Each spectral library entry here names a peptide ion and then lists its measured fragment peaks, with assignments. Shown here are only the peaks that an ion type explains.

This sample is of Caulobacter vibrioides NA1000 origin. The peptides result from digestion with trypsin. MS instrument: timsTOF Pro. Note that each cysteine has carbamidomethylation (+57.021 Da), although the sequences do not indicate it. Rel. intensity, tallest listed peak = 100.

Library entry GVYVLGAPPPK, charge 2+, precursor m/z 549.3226
	320.166 = 21 "b3"
	339.205 = 27 "int LGAP"
	341.220 = 69 "y3"
	438.269 = 100 "y4"
	509.316 = 27 "y5"
	540.320 = 19 "parent-H2O²⁺"
	566.333 = 33 "y6"
	679.419 = 24 "y7"
	941.562 = 11 "y9"
Probability: 0.99

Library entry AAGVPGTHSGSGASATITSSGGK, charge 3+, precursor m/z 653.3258
	200.103 = 3 "b3"
	256.128 = 1 "int PGT"
	261.155 = 2 "y3"
	271.176 = 11 "a4"
	299.171 = 4 "b4"
	348.187 = 4 "y4"
	393.189 = 5 "int PGTH"
	435.220 = 9 "y5"
	480.221 = 4 "int PGTHS"
	518.257 = 1 "y6-H2O"
	536.267 = 22 "y6"
	537.244 = 2 "int PGTHSG"
	649.350 = 6 "y7"
	750.398 = 8 "y8"
	821.434 = 4 "y9"
	890.457 = 2 "y10-H2O"
	979.508 = 1 "y11"
	1036.519 = 3 "y12"
	1106.525 = 1 "y13-NH3"
	1180.571 = 2 "y14"
	1267.613 = 3 "y15"
	1386.656 = 1 "y16-H2O"
	1404.669 = 6 "y16"
	1505.714 = 4 "y17"
	1641.784 = 16 "y19-H2O"
	1659.797 = 100 "y19"
	1758.865 = 3 "y20"
	1815.889 = 11 "y21"
	1886.918 = 2 "y22"
Probability: 0.99

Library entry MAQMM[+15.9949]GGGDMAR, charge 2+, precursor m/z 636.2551
	331.144 = 36 "b3"
	377.197 = 19 "y3"
	405.664 = 8 "y8²⁺"
	407.142 = 7 "int QMM[+15.9949]"
	471.185 = 12 "y9²⁺"
	492.222 = 11 "y4"
	535.217 = 21 "y10²⁺"
	549.243 = 6 "y5"
	561.727 = 7 "y11-H2O²⁺"
	570.729 = 6 "y11²⁺"
	606.267 = 16 "y6"
	663.289 = 100 "y7"
	746.325 = 11 "y8-CH4SO"
	810.325 = 70 "y8"
	877.369 = 27 "y9-CH4SO"
	941.365 = 37 "y9"
	1051.412 = 79 "y10-H2O"
	1069.425 = 6 "y10"
Probability: 0.99